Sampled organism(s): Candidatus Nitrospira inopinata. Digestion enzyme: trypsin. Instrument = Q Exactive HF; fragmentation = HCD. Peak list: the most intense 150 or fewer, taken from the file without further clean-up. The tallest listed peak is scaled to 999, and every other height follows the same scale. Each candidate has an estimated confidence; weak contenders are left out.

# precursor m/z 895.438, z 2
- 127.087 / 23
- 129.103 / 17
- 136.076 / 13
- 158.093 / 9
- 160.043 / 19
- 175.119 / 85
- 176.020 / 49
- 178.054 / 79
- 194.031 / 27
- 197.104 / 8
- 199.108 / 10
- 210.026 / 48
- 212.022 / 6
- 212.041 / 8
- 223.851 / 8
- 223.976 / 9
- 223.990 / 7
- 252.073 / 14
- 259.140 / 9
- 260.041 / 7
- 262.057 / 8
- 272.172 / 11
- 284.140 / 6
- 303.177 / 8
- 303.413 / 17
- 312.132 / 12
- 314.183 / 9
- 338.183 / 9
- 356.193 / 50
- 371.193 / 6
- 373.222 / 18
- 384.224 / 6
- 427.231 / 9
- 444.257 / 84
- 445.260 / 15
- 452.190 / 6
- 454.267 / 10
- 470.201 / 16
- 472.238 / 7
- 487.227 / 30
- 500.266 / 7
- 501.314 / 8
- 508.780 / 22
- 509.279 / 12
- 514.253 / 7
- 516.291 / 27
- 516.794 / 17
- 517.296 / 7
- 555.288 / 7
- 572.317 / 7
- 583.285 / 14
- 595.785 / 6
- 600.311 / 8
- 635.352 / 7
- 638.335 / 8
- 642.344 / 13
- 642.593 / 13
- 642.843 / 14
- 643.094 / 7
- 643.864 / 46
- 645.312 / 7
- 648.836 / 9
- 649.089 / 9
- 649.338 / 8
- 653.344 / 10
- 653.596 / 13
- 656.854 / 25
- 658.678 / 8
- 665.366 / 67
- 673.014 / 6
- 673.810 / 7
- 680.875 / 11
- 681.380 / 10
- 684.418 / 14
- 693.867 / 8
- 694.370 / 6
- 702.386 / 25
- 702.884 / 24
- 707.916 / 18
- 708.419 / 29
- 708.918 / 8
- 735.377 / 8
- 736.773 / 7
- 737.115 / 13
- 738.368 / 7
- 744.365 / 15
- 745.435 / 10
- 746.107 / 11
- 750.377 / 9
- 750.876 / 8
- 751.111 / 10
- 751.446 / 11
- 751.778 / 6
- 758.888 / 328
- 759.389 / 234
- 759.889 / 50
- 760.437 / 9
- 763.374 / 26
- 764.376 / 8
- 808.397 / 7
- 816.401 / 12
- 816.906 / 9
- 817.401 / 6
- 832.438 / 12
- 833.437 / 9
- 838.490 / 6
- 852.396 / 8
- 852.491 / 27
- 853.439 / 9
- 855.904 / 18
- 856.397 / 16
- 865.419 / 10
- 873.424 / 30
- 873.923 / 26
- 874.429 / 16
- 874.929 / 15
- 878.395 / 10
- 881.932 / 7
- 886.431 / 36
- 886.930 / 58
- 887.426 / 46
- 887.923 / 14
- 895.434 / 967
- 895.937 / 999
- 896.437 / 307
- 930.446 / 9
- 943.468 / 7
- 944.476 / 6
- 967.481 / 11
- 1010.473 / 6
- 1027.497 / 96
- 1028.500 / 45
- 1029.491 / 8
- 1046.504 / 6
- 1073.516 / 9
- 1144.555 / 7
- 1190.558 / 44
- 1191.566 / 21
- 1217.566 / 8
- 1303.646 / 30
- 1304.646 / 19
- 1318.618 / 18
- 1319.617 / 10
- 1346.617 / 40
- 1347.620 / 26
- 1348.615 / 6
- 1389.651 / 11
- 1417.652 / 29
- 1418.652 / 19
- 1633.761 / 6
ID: GTDGRIYPWGNEAPTR, 0.99
PTMs: none
Elemental formula: C78H116N24O25
Monoisotopic mass: 1788.8543 Da
Share of listed intensity explained: 75%
Bonds covered: 11 of 15
Protein match: Sulfatase-modifying factor enzyme-like domain-containing protein (NITINOP_0602, A0A0S4KQG7)
Residues: 294-309
Organism: Candidatus Nitrospira
Neutral mass: 1788.861 Da
Labelled peaks: 895.937 -> p++ M+1 | 895.434 -> p++ | 758.888 -> y13++ | 896.437 -> p++ M+2 | 759.389 -> y13++ M+1 | 1027.497 -> y9 | 175.119 -> y1 | 444.257 -> y4 | 886.930 -> p-NH3++ | 759.889 -> y13++ M+2 | 356.193 -> y3-NH3 | 887.426 -> p-NH3++ M+1 | 1028.500 -> y9 M+1 | 1190.558 -> y10 | 1346.617 -> b12 | 886.431 -> p-H2O++ | 1303.646 -> y11 | 487.227 -> b5 | 1417.652 -> b13 | 763.374 -> b7 | 1347.620 -> b12 M+1 | 1191.566 -> y10 M+1 | 1304.646 -> y11 M+1 | 1418.652 -> b13 M+1 | 373.222 -> y3 | 1318.618 -> a12 | 470.201 -> b5-NH3 | 445.260 -> y4 M+1 | 744.365 -> y7 | 583.285 -> b6-NH3 | 887.923 -> p-NH3++ M+2 | 136.076 -> immonium Y | 816.401 -> y14++ | 1389.651 -> a13 | 199.108 -> internal PT | 1319.617 -> a12 M+1 | 259.140 -> y2-NH3 | 816.906 -> y14++ M+1 | 158.093 -> y1-NH3 | 750.377 -> y13-NH3++ | 427.231 -> y4-NH3 | 930.446 -> y8 | 750.876 -> y13-NH3++ M+1 | 735.377 -> a7 | 600.311 -> b6 | 1217.566 -> b11 | 764.376 -> b7 M+1 | 555.288 -> y5-H2O | 514.253 -> y9++ | 673.810 -> b12++ | 572.317 -> a6 | 284.140 -> internal PW | 1046.504 -> b9 | 817.401 -> y14++ M+2 | 1010.473 -> y9-NH3 | 595.785 -> y10++ | 1348.615 -> b12 M+2